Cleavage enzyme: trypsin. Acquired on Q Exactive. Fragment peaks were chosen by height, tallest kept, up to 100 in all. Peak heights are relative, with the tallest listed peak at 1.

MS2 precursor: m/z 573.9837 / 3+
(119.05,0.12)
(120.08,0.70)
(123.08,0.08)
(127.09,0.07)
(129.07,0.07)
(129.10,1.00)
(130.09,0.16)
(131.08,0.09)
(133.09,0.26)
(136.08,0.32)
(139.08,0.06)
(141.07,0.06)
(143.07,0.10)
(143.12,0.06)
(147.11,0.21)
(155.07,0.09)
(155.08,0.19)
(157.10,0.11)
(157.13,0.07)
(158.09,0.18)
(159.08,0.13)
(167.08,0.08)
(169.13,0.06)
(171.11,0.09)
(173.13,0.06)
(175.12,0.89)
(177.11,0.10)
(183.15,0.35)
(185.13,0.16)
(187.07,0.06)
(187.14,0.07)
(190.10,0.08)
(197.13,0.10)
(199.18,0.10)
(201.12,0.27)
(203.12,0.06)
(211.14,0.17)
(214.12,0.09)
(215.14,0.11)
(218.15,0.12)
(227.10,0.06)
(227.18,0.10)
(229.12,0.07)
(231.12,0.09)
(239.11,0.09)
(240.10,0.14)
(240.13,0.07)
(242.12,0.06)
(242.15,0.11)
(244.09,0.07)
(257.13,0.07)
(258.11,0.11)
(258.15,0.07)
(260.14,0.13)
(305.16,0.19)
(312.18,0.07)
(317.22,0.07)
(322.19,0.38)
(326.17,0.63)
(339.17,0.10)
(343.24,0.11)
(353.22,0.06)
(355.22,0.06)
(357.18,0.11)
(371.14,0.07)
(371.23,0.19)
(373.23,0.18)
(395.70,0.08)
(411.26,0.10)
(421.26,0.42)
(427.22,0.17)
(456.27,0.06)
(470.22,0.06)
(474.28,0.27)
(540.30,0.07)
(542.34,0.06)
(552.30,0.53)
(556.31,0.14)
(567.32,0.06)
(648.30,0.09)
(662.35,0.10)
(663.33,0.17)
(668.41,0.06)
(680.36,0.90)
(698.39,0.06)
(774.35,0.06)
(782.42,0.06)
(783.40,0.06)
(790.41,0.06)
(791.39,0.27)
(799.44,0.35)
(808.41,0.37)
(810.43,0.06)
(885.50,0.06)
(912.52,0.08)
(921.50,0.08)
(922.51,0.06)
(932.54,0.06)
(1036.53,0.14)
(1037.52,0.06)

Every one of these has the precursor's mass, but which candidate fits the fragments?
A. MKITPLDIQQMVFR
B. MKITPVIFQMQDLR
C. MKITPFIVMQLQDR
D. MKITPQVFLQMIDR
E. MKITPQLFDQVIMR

A (MKITPLDIQQMVFR).

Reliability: very strong
Assigned peaks: 175.12 y1; 322.19 y2; 421.26 y3; 552.30 y4; 680.36 y5; 808.41 y6; 921.50 y7; 1036.53 y8; 260.14 b2; 373.23 b3; 474.28 b4; 799.44 b7; 912.52 b8; 158.09 y1-NH3; 305.16 y2-NH3; 663.33 y5-NH3; 791.39 y6-NH3; 355.22 b3-H2O; 782.42 b7-NH3; 183.15 int. PL-CO; 187.14 int. IT-CO; 197.13 int. IT-H2O; 201.12 int. LD-CO; 203.12 int. MV-CO; 211.14 int. PL; 215.14 int. IT; 229.12 int. LD; 231.12 int. MV; 242.15 int. IQ; 257.13 int. QQ; 326.17 int. PLD; 343.24 int. KIT; 357.18 int. DIQ; 427.22 int. TPLD; 567.32 int. PLDIQ; 120.08 imm(F)